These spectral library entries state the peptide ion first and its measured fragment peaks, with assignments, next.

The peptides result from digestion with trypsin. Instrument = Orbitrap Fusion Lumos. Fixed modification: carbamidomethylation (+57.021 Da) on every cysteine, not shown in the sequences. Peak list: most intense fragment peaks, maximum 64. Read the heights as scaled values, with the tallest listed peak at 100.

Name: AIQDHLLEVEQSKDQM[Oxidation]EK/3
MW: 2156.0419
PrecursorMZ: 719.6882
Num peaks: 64
101.071 10 immonium Q
102.055 5 immonium E
104.053 16 immonium M
129.102 8 y1-H2O
157.133 22 a2
160.079 25
175.118 6
185.128 5 b2
205.100 22
215.085 5
217.081 6
233.094 15
253.092 4
262.151 4
274.104 6
330.112 8
343.124 5
348.123 4
370.135 4
376.193 7
463.225 41
509.200 4
551.250 5 y4
565.273 7 b5
574.256 9
592.267 86
602.275 6 y5-CH4SO
607.319 4
620.233 4
666.274 6 y5
678.357 13 b6
688.324 4
705.350 100
715.316 4
716.323 5
791.436 8 b7
794.372 4 y6
817.404 6 y7-CH4SO
818.433 37
819.436 47
881.396 9 y7
920.484 20 b8
929.460 19
946.489 15
947.494 34
992.438 5 y8-NH3
1019.551 8 b9
1034.522 29
1074.511 9 y9-CH4SO
1091.546 51
1148.590 4 b10
1188.566 8
1206.574 71
1289.615 5
1306.629 13
1308.620 4
1420.656 5
1479.701 5 y12
1844.881 8 y15
1908.924 5 y16-CH4SO
1954.906 15 y16-H2O
2086.011 5 y17
2094.038 9
2156.072 8
ID confidence: 99%

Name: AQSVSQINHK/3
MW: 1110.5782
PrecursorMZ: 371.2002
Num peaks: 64
101.071 6 immonium Q
105.065 6
110.071 42 immonium H
114.091 7
129.102 21 y1-H2O
130.086 6 y1-NH3
147.113 8 y1
156.076 6
159.113 100 SV-CO internal
166.049 17
171.076 4
173.128 4
175.119 9
181.061 5
183.076 26 b2-NH3
187.107 19 SV internal
198.087 8 QS-H2O internal
200.103 19 b2
212.934 6
212.955 4
214.949 4
216.097 17 QS internal
224.114 3 NH-CO internal
230.967 8
232.943 4
232.962 3
235.083 7
252.109 18 NH internal
252.135 6
266.161 19 y2-H2O
269.125 7 b3-H2O
270.146 6
284.170 27 y2
292.966 4
294.151 3
311.670 6 y5-NH3++
314.185 7
337.176 9
346.150 3
363.178 4
363.699 11 y6++
365.192 6 precursor-H2O+++
381.189 15 y3-NH3
384.186 3
385.179 4
398.214 35 y3
401.214 14
402.165 3
402.214 15
494.276 4 y4-NH3
511.300 24 y4
530.312 3
545.251 3
552.288 6
580.293 8
598.299 6
622.338 6 y5-NH3
627.369 8
673.351 4
691.346 4
708.383 4 y6-H2O
709.368 18 y6-NH3
726.387 52 y6
808.438 3 y7-NH3
ID confidence: 99%